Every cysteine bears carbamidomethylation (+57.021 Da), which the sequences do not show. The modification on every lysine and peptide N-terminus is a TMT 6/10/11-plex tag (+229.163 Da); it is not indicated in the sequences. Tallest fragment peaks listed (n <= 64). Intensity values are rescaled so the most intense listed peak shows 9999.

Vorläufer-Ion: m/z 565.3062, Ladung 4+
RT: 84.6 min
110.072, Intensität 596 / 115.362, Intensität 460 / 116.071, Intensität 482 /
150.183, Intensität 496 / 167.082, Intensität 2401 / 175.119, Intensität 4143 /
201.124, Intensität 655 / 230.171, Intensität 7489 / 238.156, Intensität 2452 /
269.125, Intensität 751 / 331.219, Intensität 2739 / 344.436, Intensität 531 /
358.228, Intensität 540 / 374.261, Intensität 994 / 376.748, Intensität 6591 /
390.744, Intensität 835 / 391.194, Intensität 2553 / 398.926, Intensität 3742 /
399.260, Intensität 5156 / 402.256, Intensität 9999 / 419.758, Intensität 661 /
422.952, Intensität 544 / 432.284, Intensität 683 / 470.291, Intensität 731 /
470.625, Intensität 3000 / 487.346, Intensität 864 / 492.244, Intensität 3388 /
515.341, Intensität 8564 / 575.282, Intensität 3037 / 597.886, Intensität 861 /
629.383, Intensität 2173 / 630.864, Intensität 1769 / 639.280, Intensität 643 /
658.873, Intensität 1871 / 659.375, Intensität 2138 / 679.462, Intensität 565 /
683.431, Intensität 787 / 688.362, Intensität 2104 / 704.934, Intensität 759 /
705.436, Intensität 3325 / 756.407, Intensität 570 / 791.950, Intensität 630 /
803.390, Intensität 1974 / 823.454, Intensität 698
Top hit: TALVS[+79.9663]PGKVDLM[+15.9949]TSER 0.99
PTMs: phosphorylation on S5 and oxidation on M12
Chemical formula: C88[13C]8H167N22[15N]2O33PS
Error: +7.2 ppm
Intensity explained: 55%
Bonds covered: 7 of 15
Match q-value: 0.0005
From protein: G protein-regulated inducer of neurite outgrowth 1 (Gprin1, Q3UNH4)
Position in protein: 515-530
Species: Mus musculus
Ion assignments:
110.072, Intensität 596 "n/a" / 115.362, Intensität 460 "n/a" / 116.071, Intensität 482 "n/a" /
150.183, Intensität 496 "n/a" / 167.082, Intensität 2401 "n/a" / 175.119, Intensität 4143 "y1" /
201.124, Intensität 655 "n/a" / 230.171, Intensität 7489 "cleaved tag" / 238.156, Intensität 2452 "n/a" /
269.125, Intensität 751 "n/a" / 331.219, Intensität 2739 "b1" / 344.436, Intensität 531 "n/a" /
358.228, Intensität 540 "n/a" / 374.261, Intensität 994 "a2" / 376.748, Intensität 6591 "n/a" /
390.744, Intensität 835 "n/a" / 391.194, Intensität 2553 "y3" / 398.926, Intensität 3742 "n/a" /
399.260, Intensität 5156 "n/a" / 402.256, Intensität 9999 "b2" / 419.758, Intensität 661 "n/a" /
422.952, Intensität 544 "n/a" / 432.284, Intensität 683 "n/a" / 470.291, Intensität 731 "n/a" /
470.625, Intensität 3000 "n/a" / 487.346, Intensität 864 "a3" / 492.244, Intensität 3388 "y4" /
515.341, Intensität 8564 "b3" / 575.282, Intensität 3037 "y5-CH4SO" / 597.886, Intensität 861 "b8-H3PO4^2+" /
629.383, Intensität 2173 "int(GKVD)" / 630.864, Intensität 1769 "n/a" / 639.280, Intensität 643 "y5" /
658.873, Intensität 1871 "n/a" / 659.375, Intensität 2138 "n/a" / 679.462, Intensität 565 "n/a" /
683.431, Intensität 787 "b5-H3PO4" / 688.362, Intensität 2104 "y6-CH4SO" / 704.934, Intensität 759 "b10-H3PO4^2+" /
705.436, Intensität 3325 "n/a" / 756.407, Intensität 570 "n/a" / 791.950, Intensität 630 "n/a" /
803.390, Intensität 1974 "y7-CH4SO" / 823.454, Intensität 698 "n/a"

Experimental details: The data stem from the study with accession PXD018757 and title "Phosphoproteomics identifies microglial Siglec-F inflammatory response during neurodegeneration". The analysed material came from Mus musculus. Conditions of this sample: method: TMT labelled, phosphopeptide enrichment, LC-MS/MS. Protein cleavage by trypsin. Fragmented using HCD.